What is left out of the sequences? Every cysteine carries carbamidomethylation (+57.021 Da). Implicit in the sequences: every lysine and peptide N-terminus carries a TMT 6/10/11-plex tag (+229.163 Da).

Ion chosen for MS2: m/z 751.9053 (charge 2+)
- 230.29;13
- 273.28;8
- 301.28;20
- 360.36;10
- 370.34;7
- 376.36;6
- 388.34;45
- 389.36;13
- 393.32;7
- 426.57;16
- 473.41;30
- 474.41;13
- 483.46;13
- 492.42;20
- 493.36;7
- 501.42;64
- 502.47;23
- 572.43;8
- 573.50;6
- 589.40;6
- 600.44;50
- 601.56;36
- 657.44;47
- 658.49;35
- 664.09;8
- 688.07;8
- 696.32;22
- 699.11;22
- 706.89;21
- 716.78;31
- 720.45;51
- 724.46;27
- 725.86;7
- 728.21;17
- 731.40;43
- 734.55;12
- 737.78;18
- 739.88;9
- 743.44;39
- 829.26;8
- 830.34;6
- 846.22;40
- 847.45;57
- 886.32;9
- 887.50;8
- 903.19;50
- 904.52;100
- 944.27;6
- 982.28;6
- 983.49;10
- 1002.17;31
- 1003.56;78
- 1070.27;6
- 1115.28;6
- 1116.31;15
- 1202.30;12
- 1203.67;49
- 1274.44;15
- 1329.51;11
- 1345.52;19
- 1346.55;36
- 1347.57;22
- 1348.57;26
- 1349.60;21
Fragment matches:
y7 846.22
y8 903.19
y9 1002.17
b1 301.28
b2 388.34
b3 501.42
b4 600.44
b5 657.44
y7-NH3 829.26
y8-NH3 886.32
b2-H2O 370.34
b3-H2O 483.46
a1 273.28
a2 360.36
a3 473.41
a4 572.43
b2 iso1 389.36
b3 iso1 502.47
Peptide call: ASIVGPPMSCVR
ID confidence: 99%
Modifications: only the fixed ones | Theoretical neutral mass: 1501.7948 Da | Bonds covered: 5 of 11 | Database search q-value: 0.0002

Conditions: Origin (species): Homo sapiens. The sample: run type: fraction series; material: hiPSC-derived pancreatic endocrine cells and adult pancreatic islets (mixed in TMT pool); extract: basic pH reversed-phase peptide fraction. Digestion: trypsin. How were the spectra acquired? On Orbitrap Fusion, using CID. MS2 resolution: low (0.5 m/z tolerance).